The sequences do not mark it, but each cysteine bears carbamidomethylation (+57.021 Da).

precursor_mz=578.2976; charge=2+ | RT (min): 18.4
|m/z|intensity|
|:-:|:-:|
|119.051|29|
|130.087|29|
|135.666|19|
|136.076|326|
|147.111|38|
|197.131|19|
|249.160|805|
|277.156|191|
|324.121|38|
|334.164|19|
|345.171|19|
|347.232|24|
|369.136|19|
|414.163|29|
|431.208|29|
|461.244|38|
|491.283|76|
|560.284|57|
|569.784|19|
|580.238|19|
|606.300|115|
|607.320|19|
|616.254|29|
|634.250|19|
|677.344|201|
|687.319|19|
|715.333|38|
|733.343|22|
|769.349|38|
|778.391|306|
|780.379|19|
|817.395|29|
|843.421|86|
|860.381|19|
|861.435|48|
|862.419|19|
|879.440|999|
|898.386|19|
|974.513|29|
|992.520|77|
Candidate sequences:
1) YITTADGSTVK (99%)
Theoretical neutral mass: 1154.5819 Da
Matched intensity: 84%
Backbone bonds with an ion: 8 of 10
From protein: Serine-threonine kinase receptor-associated protein (LOC101489613, A0A1S2Z5T8)
Protein positions: 201-211
Protein's organism: Cicer arietinum
Precursor neutral mass: 1154.581 Da
Fragment assignments: 130.087 y1-NH3, 136.076 imm. Y, 147.111 y1, 249.160 a2, 277.156 b2, 347.232 y3, 461.244 b4-H2O, 491.283 y5, 569.784 prec-NH3(2+), 606.300 y6, 677.344 y7, 778.391 y8, 861.435 y9-H2O, 862.419 y9-NH3, 879.440 y9, 974.513 y10-H2O, 992.520 y10

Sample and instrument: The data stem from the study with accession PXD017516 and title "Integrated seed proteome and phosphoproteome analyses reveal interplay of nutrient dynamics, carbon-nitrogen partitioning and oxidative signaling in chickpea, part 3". Taxon: Cicer arietinum. Phosphoproteome study of chickpea seeds across three sequential developmental phases (nutrient synthesis, accumulation and utilization), spanning the photoheterotrophic developing seed to mature and germinating seeds. TiO2-enriched phosphopeptides from each phase were analysed in triplicate. Digested with trypsin. The mass spectrometer used for acquisition was TripleTOF 6600.